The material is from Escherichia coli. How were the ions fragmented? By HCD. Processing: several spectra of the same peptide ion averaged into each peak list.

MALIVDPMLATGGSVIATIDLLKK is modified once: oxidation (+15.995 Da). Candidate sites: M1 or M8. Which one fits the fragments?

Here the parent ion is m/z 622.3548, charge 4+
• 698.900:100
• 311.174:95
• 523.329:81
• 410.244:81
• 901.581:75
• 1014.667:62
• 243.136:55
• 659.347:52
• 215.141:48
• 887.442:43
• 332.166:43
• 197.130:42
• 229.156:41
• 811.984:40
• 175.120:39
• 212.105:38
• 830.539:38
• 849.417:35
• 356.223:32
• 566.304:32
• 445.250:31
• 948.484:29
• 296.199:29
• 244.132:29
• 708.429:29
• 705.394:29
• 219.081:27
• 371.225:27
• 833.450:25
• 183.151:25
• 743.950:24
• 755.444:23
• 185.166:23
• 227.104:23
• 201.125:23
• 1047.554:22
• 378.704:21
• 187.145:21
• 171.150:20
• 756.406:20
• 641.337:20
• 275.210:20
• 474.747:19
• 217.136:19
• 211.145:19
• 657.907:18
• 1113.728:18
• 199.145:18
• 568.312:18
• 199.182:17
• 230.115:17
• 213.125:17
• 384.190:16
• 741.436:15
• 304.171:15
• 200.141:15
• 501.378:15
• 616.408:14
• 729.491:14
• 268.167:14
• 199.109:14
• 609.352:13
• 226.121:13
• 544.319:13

It sits on M1: M[+15.9949]ALIVDPMLATGGSVIATIDLLKK. Supporting ion data: b3 at 332.166, b4 at 445.250 and b6 at 659.347. Fit: M1, not M8.

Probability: 0.99
Fragment annotation: [(275.21, "y2"), (501.38, "y4"), (616.41, "y5"), (729.49, "y6"), (830.54, "y7"), (901.58, "y8"), (1014.67, "y9"), (1113.73, "y10"), (657.91, "y13^2+"), (708.43, "y14^2+"), (743.95, "y15^2+"), (219.08, "b2"), (332.17, "b3"), (445.25, "b4"), (544.32, "b5"), (659.35, "b6"), (756.41, "b7"), (887.44, "b8"), (268.17, "b3-64"), (641.34, "b6-18"), (304.17, "a3"), (212.11, "ATG-18 internal"), (226.12, "GSV-18 internal"), (230.12, "ATG internal"), (244.13, "GSV internal"), (371.23, "SVIA internal")]